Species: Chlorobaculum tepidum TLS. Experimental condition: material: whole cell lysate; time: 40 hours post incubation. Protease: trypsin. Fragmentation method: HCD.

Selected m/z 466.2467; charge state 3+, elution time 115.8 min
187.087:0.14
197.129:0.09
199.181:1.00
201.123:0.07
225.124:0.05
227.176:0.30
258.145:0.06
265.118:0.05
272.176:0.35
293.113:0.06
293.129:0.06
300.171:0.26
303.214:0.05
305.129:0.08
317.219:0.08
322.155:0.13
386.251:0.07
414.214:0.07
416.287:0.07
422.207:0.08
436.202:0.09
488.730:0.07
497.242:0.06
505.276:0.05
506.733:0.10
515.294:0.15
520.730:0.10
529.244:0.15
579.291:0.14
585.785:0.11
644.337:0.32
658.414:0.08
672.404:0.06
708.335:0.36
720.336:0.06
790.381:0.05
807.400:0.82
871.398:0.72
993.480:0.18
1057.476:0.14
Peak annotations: {"199.181": "a2", "227.176": "b2", "265.118": "int YE-CO", "272.176": "int LW-CO", "293.113": "int YE", "300.171": "int LW", "303.214": "y2", "386.251": "y3-CH4SO", "436.202": "y6++", "497.242": "y7-CH4SO++", "515.294": "y4-CH4SO", "520.730": "y7-NH3++", "529.244": "y7++", "579.291": "y4", "585.785": "y8++", "644.337": "y5-CH4SO", "708.335": "y5", "807.400": "y6-CH4SO", "871.398": "y6", "993.480": "y7-CH4SO", "1057.476": "y7"}
Peptide call: LLLWYEEM(ox)KR 0.99
Modifications: oxidation on M8 | Chemical formula: C65H101N15O17S | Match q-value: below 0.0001 | Source protein: Adenylosuccinate lyase (purB, Q8KDQ6) | Protein's organism: Chlorobaculum tepidum